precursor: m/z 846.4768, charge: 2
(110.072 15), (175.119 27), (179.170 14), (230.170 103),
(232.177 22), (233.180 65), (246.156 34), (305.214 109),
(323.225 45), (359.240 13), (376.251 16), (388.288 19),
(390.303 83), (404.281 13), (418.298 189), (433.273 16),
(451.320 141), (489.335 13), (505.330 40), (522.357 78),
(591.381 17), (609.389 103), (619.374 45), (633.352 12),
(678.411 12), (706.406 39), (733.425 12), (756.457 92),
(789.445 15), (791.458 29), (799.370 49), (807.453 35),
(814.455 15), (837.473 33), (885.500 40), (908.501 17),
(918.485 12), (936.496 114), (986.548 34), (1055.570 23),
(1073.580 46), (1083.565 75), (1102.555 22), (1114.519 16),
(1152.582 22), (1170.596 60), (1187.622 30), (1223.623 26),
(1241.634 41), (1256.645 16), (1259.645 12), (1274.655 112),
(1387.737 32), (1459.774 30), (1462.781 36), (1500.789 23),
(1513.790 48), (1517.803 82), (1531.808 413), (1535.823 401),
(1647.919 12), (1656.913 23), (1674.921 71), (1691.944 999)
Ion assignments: parent (1691.944); b1 (418.298); y1 (451.320); b6 (936.496); y9 (1274.655); whole tag (305.214); y3 (609.389); y4 (756.457); a1 (390.303); y2 (522.357); b7 (1083.565); b8 (1170.596); y7 (1073.580); b3 (619.374); b9 (1241.634); b2 (505.330); y5 (885.500); b4 (706.406); b5 (807.453); y6 (986.548); parent-H2O^2+ (837.473); y8 (1187.622); b9-H2O (1223.623); y7-H2O (1055.570); b8-H2O (1152.582); a3 (591.381); a6 (908.501); y9-H2O (1256.645); b5-H2O (789.445); b6-H2O (918.485); a4 (678.411)
Possible identities:
#1 (+304.21)-ISNSTEFSAK(+304.21) (99%)
Modified residues: a TMTpro tag on the N-terminus and a TMTpro tag on K10
Elemental formula: C62[13C]14H124N14[15N]4O24
Calculated monoisotopic mass: 1690.9387 Da
Mass error: +0.2 ppm
Source protein: PH and SEC7 domain-containing protein 3-like (LOC103056860, A0A9F2Q3X5)
Protein's organism: Python bivittatus
Precursor neutral mass: 1690.939 Da
Residues the ladder does not order: none

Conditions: The sample derives from Python bivittatus. Sample conditions: material: heart ventricle tissue; mixed: pooled feeding timepoints (TMT multiplex). Proteins were proteolysed with trypsin. The peptides were measured on Q Exactive HF-X. The peak lists were processed by MaxQuant, which moves fragments of known charge to their 1+ m/z.